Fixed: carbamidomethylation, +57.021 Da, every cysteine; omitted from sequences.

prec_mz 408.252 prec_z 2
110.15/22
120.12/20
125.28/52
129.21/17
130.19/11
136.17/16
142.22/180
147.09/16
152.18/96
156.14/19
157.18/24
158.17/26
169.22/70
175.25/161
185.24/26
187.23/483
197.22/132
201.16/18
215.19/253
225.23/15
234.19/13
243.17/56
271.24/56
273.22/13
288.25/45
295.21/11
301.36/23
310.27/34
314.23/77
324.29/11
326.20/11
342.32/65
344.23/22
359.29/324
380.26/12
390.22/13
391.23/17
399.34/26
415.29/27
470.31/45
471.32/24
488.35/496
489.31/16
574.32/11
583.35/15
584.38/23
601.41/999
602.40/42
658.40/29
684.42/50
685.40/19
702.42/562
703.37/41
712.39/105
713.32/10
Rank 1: LTLEAIR - likely / LTLEALR - unlikely
Matched peaks under the best match: 601.41: y5, 702.42: y6, 488.35: y4, 187.23: a2, 359.29: y3, 215.19: b2, 175.25: y1, 197.22: b2-H2O, 342.32: y3-NH3, 271.24: y2-NH3, 684.42: y6-H2O, 470.31: y4-H2O, 288.25: y2, 602.40: y5 M+1, 703.37: y6 M+1, 310.27: b3-H2O, 158.17: y1-NH3, 399.34: precursor-H2O++, 157.18: y1-H2O, 584.38: y5-NH3, 301.36: y5++, 489.31: y4 M+1

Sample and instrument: Experimental condition: organism: Salmonella enterica serovar Typhimurium; material: cells; medium: M9CA medium with glucose. Digestion: trypsin. Mass spectrometer used: Orbitrap Fusion Lumos. Low-resolution MS/MS; allow 0.5 m/z on fragment masses.